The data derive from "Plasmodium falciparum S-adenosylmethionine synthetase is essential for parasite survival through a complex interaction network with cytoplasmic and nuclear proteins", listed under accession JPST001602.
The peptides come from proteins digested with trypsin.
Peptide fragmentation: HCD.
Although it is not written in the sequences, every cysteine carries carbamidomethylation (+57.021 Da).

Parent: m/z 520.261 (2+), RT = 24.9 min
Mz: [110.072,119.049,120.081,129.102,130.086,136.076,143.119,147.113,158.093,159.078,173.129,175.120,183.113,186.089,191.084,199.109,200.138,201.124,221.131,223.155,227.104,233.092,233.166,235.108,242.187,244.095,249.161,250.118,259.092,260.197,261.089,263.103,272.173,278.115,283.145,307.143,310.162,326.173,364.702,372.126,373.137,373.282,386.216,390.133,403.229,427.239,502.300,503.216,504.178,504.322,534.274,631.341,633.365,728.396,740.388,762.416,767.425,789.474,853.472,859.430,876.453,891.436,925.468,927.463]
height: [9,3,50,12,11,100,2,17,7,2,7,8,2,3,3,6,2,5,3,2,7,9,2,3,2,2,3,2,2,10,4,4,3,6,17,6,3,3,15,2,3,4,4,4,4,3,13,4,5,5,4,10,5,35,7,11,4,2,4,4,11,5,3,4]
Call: YNEEMILK 99%
Mods: none
Theoretical neutral mass: 1038.5056 Da
Share of listed intensity explained: 42%
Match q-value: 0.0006
What each peak is: 136.08 Imm-Y | 147.11 y1 | 129.10 y1-H2O | 876.45 y7 | 130.09 y1-NH3 | 762.42 y6 | 260.20 y2 | 278.12 b2 | 504.32 y4 | 633.37 y5 | 504.18 int. NEEM | 261.09 b2-NH3 | 859.43 y7-NH3 | 390.13 b3-NH3 | 503.22 int. EEMI | 373.28 y3 | 373.14 int. NEE | 242.19 y2-H2O | 250.12 a2